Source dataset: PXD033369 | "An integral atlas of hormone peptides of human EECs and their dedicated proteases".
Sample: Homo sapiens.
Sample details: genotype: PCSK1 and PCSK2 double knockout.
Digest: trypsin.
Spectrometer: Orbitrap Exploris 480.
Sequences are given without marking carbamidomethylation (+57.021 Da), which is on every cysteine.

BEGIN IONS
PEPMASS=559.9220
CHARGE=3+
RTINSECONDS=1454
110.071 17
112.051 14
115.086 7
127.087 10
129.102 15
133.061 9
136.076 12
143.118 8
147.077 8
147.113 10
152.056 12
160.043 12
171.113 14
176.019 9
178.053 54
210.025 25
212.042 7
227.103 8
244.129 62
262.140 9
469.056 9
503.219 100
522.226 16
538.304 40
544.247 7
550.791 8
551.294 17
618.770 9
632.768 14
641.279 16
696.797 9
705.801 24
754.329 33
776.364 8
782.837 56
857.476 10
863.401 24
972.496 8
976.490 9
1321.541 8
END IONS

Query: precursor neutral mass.
With 1.00728 as the proton mass, (m/z − 1.00728) × 3 = 1676.744 Da.

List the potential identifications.
LGPEEDQDHIYHPQ
Posterior probability: 99%

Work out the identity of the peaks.
110.07 imm H | 136.08 imm Y | 143.12 a2 | 147.08 y1 | 171.11 b2 | 227.10 y2-NH3 | 244.13 y2 | 503.22 y12³⁺ | 522.23 y13³⁺ | 544.25 y4 | 632.77 y10-NH3²⁺ | 641.28 b6 | 696.80 y11-H2O²⁺ | 705.80 y11²⁺ | 754.33 y12²⁺ | 782.84 y13²⁺